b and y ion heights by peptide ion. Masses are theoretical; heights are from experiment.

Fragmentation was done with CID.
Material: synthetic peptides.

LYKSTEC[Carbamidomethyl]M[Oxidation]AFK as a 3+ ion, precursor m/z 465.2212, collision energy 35
1) 147.113,20 "y1"
2) 256.630,10 "y4++"
3) 277.155,80 "b2"
4) 294.181,20 "y2"
5) 336.646,50 "y5++"
6) 361.690,70 "b6++"
7) 365.218,40 "y3"
8) 401.167,30 "y6++"
9) 441.705,50 "b7++"
10) 451.691,20 "y7++"
11) 495.207,30 "y8++"
12) 512.254,60 "y4"
13) 550.741,40 "b9++"
14) 559.254,1000 "y9++"
15) 593.329,20 "b5"
16) 624.275,40 "b10++"
17) 640.786,840 "y10++"
18) 672.284,130 "y5"
19) 722.372,20 "b6"
20) 989.407,20 "y8"

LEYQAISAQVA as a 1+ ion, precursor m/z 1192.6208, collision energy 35
1) 588.335,20 "y6"
2) 605.293,40 "b5"
3) 659.372,20 "y7"
4) 718.377,120 "b6"
5) 787.431,20 "y8"
6) 805.409,40 "b7"
7) 876.446,150 "b8"
8) 950.494,20 "y9"
9) 1004.505,320 "b9"
10) 1079.537,10 "y10"
11) 1103.573,1000 "b10"

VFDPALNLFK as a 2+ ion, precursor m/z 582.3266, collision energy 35
1) 247.144,230 "b2"
2) 294.181,30 "y2"
3) 362.171,420 "b3"
4) 401.745,70 "y7++"
5) 407.265,20 "y3"
6) 459.224,250 "b4"
7) 521.308,50 "y4"
8) 530.261,20 "b5"
9) 532.792,40 "y9++"
10) 634.392,30 "y5"
11) 643.345,40 "b6"
12) 705.429,30 "y6"
13) 802.482,780 "y7"
14) 870.472,30 "b8"
15) 917.509,1000 "y8"
16) 1017.540,20 "b9"
17) 1064.578,40 "y9"

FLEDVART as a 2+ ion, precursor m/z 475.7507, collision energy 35
1) 261.160,410 "b2"
2) 276.167,70 "y2"
3) 345.674,20 "y6++"
4) 347.204,220 "y3"
5) 390.202,120 "b3"
6) 402.217,90 "y7++"
7) 416.222,480 "b7++"
8) 446.272,110 "y4"
9) 505.229,60 "b4"
10) 561.299,250 "y5"
11) 604.298,120 "b5"
12) 675.335,30 "b6"
13) 690.342,1000 "y6"
14) 803.426,40 "y7"
15) 831.436,110 "b7"

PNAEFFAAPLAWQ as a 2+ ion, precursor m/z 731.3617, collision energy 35
1) 333.156,40 "y2"
2) 404.193,20 "y3"
3) 412.183,30 "b4"
4) 559.251,90 "b5"
5) 614.330,1000 "y5"
6) 685.367,400 "y6"
7) 706.320,150 "b6"
8) 756.404,120 "y7"
9) 777.357,360 "b7"
10) 848.394,870 "b8"
11) 903.472,120 "y8"
12) 1050.541,30 "y9"
13) 1058.531,50 "b10"
14) 1129.568,80 "b11"
15) 1315.647,90 "b12"

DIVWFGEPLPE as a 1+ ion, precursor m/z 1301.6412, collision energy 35
1) 455.250,110 "y4"
2) 514.266,20 "b4"
3) 584.293,10 "y5"
4) 641.314,60 "y6"
5) 661.334,80 "b5"
6) 718.356,10 "b6"
7) 788.383,100 "y7"
8) 847.398,400 "b7"
9) 944.451,100 "b8"
10) 974.462,240 "y8"
11) 1057.535,1000 "b9"
12) 1073.530,60 "y9"
13) 1154.588,120 "b10"
14) 1186.614,10 "y10"

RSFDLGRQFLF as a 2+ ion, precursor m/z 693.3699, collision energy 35
1) 279.170,20 "y2"
2) 391.209,30 "b3"
3) 416.725,80 "b7++"
4) 480.754,40 "b8++"
5) 506.236,960 "b4"
6) 554.297,120 "y4"
7) 610.830,160 "b10++"
8) 619.320,40 "b5"
9) 676.341,80 "b6"
10) 710.398,10 "y5"
11) 767.420,40 "y6"
12) 832.442,30 "b7"
13) 880.504,1000 "y7"
14) 995.531,30 "y8"
15) 1142.599,20 "y9"
16) 1229.631,50 "y10"

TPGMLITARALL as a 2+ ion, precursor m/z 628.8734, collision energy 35
1) 199.108,40 "b2"
2) 245.186,30 "y2"
3) 256.129,100 "b3"
4) 316.223,30 "y3"
5) 387.170,130 "b4"
6) 471.265,150 "b9++"
7) 472.324,180 "y4"
8) 500.254,210 "b5"
9) 501.312,50 "y9++"
10) 506.784,620 "b10++"
11) 529.823,30 "y10++"
12) 543.361,240 "y5"
13) 563.326,1000 "b11++"
14) 578.350,340 "y11++"
15) 613.338,180 "b6"
16) 644.409,740 "y6"
17) 714.385,60 "b7"
18) 757.493,930 "y7"
19) 785.423,40 "b8"
20) 870.577,700 "y8"
21) 941.524,80 "b9"
22) 1001.618,80 "y9"
23) 1012.561,230 "b10"
24) 1058.639,180 "y10"
25) 1125.645,40 "b11"

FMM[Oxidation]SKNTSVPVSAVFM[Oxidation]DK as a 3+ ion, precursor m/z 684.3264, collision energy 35
1) 262.140,10 "y2"
2) 409.175,30 "y3"
3) 426.152,110 "b3"
4) 428.688,10 "b7++"
5) 456.728,20 "y8++"
6) 472.204,20 "b8++"
7) 505.255,1000 "y9++"
8) 513.184,260 "b4"
9) 521.738,170 "b9++"
10) 554.789,40 "y10++"
11) 556.244,110 "y4"
12) 570.265,70 "b10++"
13) 598.305,30 "y11++"
14) 619.799,90 "b11++"
15) 641.279,40 "b5"
16) 648.829,30 "y12++"
17) 655.312,100 "y5"
18) 663.315,60 "b12++"
19) 698.834,30 "b13++"
20) 726.349,60 "y6"
21) 748.368,40 "b14++"
22) 755.321,20 "b6"
23) 813.381,170 "y7"
24) 856.369,10 "b7"
25) 886.932,40 "y16++"
26) 895.420,20 "b16++"
27) 912.450,40 "y8"
28) 943.401,80 "b8"
29) 952.452,20 "y17++"
30) 1009.502,360 "y9"
31) 1042.470,420 "b9"
32) 1108.571,10 "y10"

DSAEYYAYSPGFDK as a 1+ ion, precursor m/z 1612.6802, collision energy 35
1) 466.230,20 "y4"
2) 563.282,1000 "y5"
3) 650.314,780 "y6"
4) 729.273,30 "b6"
5) 800.310,50 "b7"
6) 813.378,530 "y7"
7) 884.415,450 "y8"
8) 963.373,40 "b8"
9) 1047.478,260 "y9"
10) 1050.405,60 "b9"
11) 1210.542,170 "y10"
12) 1497.653,170 "y13"

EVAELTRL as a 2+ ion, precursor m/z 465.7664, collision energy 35
1) 229.118,100 "b2"
2) 288.203,290 "y2"
3) 300.155,30 "b3"
4) 316.192,30 "y5++"
5) 351.711,250 "y6++"
6) 389.251,630 "y3"
7) 400.219,190 "b7++"
8) 401.245,20 "y7++"
9) 429.198,60 "b4"
10) 502.335,1000 "y4"
11) 542.282,50 "b5"
12) 631.377,210 "y5"
13) 643.330,30 "b6"
14) 702.414,310 "y6"
15) 799.431,40 "b7"

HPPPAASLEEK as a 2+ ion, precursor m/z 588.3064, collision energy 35
1) 235.119,80 "b2"
2) 276.155,20 "y2"
3) 386.211,10 "b8++"
4) 422.724,20 "y8++"
5) 471.251,70 "y9++"
6) 519.777,1000 "y10++"
7) 571.299,100 "b6"
8) 844.441,40 "y8"
9) 900.457,30 "b9"
10) 941.494,170 "y9"
11) 1029.500,20 "b10"
12) 1038.547,50 "y10"

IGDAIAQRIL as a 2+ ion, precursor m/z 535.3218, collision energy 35
1) 171.113,10 "b2"
2) 245.186,30 "y2"
3) 286.140,70 "b3"
4) 300.695,10 "y5++"
5) 357.177,220 "b4"
6) 401.287,120 "y3"
7) 413.233,340 "b8++"
8) 450.269,20 "y8++"
9) 470.261,1000 "b5"
10) 478.780,120 "y9++"
11) 529.346,120 "y4"
12) 541.298,20 "b6"
13) 600.383,820 "y5"
14) 669.357,60 "b7"
15) 713.467,250 "y6"
16) 784.504,60 "y7"
17) 825.458,200 "b8"
18) 899.531,40 "y8"
19) 938.542,40 "b9"
20) 956.552,50 "y9"